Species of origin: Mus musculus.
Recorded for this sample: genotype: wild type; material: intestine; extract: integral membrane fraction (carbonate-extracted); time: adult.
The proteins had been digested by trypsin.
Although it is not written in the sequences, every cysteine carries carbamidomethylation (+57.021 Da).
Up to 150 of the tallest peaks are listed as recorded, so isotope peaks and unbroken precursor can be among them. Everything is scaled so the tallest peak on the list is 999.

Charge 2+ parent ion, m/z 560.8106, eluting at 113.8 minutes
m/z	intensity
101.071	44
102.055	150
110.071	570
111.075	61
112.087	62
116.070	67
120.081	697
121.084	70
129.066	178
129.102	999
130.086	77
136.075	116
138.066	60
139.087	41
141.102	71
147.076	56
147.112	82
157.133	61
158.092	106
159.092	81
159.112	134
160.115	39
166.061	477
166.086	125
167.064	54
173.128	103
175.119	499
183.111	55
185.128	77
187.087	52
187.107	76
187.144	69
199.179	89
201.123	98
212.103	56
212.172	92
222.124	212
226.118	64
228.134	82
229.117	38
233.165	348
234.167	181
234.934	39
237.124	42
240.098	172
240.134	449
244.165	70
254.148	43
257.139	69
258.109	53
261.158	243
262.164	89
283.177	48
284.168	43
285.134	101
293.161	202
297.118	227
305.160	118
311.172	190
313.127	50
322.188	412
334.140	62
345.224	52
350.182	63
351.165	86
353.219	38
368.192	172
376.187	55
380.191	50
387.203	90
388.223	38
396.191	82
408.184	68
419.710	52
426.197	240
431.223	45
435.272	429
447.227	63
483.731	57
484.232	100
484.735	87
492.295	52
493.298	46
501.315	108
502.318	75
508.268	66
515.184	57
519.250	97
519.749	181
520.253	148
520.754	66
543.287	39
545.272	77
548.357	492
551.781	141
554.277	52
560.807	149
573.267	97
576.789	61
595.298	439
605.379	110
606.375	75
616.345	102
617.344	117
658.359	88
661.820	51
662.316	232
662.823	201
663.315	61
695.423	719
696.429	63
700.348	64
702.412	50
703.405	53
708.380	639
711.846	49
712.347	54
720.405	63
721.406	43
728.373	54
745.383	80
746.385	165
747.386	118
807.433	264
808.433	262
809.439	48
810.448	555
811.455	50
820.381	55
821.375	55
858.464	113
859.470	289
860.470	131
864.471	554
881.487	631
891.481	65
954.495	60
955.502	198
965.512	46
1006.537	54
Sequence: [-17.0265]-QKADFLIFR (confidence 99%)
PTMs: cyclisation to pyroglutamate on the N-terminus | Error: -0.9 ppm | Intensity explained: 34% | Order not shown by the fragments: Q1-K2
Peak identities: imm Q 101.071; imm R-NH3 112.087; imm F 120.081; imm F isotope 121.084; y1-NH3 158.092; y1 175.119; b2-H2O 222.124; b2 240.134; a3 283.177; b3-H2O 293.161; y2-NH3 305.160; b3 311.172; y2 322.188; int(ADF) 334.140; int(DFL) 376.187; b4-H2O 408.184; b4 426.197; y3 435.272; int(ADFL) 447.227; a5 545.272; y4 548.357; precursor 2+ 560.807; b5 573.267; y5 695.423; y5 isotope 696.429; y6 810.448; y6 isotope 811.455; y7 881.487
Probable co-eluting peptide: EQGVLSFWR [z=2] - b2 258.109; y3 508.268; y4 595.298; y5 708.380; y7 864.471